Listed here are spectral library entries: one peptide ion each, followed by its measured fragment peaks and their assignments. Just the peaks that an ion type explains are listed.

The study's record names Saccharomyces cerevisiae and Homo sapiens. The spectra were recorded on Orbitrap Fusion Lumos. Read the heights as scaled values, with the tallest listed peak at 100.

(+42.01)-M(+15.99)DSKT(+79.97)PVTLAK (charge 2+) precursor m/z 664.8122
129.10[48] <y1-H2O>
130.09[16] <y1-NH3>
147.11[40] <y1>
190.05[53] <b1>
200.14[12] <y2-H2O>
216.13[12] <internal-SK>
218.15[53] <y2>
305.08[16] <b2>
313.15[7] <internal-DSK-H2O>
331.16[12] <internal-DSK>
331.23[32] <y3>
392.11[10] <b3>
432.28[32] <y4>
456.21[7] <b4-CH4SO>
469.26[9] <y8²⁺>
499.70[12] <b8²⁺>
512.78[26] <y9²⁺>
520.20[8] <b4>
570.29[13] <y10²⁺>
603.24[33] <b5-H3PO4>
610.39[7] <y6-H2O>
615.82[92] <parent-H3PO4²⁺>
628.40[88] <y6>
632.81[100] <parent-CH4SO²⁺>
655.81[29] <parent-H2O²⁺>
701.22[21] <b5>
711.44[65] <y7-H3PO4>
799.36[13] <b7-H3PO4>
809.41[10] <y7>
900.41[15] <b8-H3PO4>
937.51[10] <y8>
980.38[14] <b8-H2O>
1013.49[10] <b9-H3PO4>
1041.59[13] <y10-H3PO4>
1084.53[11] <b10-H3PO4>
1139.57[14] <y10>
Probability correct: 99%